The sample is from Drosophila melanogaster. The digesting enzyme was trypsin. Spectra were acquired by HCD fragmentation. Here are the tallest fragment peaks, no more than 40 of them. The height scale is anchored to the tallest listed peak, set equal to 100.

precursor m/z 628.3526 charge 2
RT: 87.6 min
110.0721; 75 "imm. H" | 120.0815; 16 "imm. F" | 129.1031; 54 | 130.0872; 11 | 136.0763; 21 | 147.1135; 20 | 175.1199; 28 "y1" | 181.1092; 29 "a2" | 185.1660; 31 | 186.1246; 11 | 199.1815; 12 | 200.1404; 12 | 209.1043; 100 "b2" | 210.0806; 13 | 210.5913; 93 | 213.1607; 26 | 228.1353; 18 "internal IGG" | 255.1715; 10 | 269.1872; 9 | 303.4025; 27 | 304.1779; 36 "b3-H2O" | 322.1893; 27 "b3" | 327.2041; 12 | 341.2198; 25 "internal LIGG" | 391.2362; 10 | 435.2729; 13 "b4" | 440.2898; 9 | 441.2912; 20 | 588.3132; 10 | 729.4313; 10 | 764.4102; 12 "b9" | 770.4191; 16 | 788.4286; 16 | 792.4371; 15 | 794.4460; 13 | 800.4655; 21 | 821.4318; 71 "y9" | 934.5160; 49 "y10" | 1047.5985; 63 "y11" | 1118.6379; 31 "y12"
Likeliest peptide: HALIGGGTGFIGR
Posterior probability: 0.99
Mods: none; Chemical formula: C56H90N18O15; Theoretical neutral mass: 1254.6833 Da; Intensity explained: 54%; Bonds covered: 6 of 12; Measured neutral mass: 1254.691 Da